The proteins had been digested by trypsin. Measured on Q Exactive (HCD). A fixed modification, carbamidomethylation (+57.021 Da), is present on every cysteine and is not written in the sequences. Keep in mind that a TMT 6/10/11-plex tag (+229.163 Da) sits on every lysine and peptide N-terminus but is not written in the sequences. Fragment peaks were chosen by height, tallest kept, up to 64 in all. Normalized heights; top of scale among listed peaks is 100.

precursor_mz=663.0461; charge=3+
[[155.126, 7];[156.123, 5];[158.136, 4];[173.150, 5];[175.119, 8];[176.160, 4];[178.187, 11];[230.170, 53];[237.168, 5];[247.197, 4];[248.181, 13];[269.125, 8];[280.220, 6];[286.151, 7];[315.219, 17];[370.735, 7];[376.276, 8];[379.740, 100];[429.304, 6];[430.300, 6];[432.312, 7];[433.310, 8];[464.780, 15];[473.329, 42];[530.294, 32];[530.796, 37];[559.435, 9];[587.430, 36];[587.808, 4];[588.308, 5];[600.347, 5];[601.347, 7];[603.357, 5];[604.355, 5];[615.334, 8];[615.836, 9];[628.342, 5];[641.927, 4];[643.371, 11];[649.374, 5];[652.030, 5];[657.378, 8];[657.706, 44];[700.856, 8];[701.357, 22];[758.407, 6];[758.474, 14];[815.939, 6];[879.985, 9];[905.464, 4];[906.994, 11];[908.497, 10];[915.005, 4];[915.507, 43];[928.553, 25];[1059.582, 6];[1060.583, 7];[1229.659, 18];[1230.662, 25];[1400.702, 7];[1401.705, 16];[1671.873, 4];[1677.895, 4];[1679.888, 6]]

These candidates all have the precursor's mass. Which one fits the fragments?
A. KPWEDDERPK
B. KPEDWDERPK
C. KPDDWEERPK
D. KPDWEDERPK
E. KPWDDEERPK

B = KPEDWDERPK.

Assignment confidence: firm, 99%
Fragment annotation: tag ion at 230.17, y2++ at 237.17, ER internal at 286.15, y3++ at 315.22, y4-H2O++ at 370.74, y1 at 376.28, y4++ at 379.74, b4++ at 464.78, y2 at 473.33, y6++ at 530.29, y6++ isotope at 530.80, a1 at 559.44, b1 at 587.43, y7++ at 587.81, y7++ isotope at 588.31, b6++ at 615.33, b6++ isotope at 615.84, p-NH3+++ at 657.38, y9++ at 700.86, y4 at 758.47, b4 at 928.55, y6 at 1059.58, y6 isotope at 1060.58, b6 at 1229.66, b6 isotope at 1230.66, y9 at 1400.70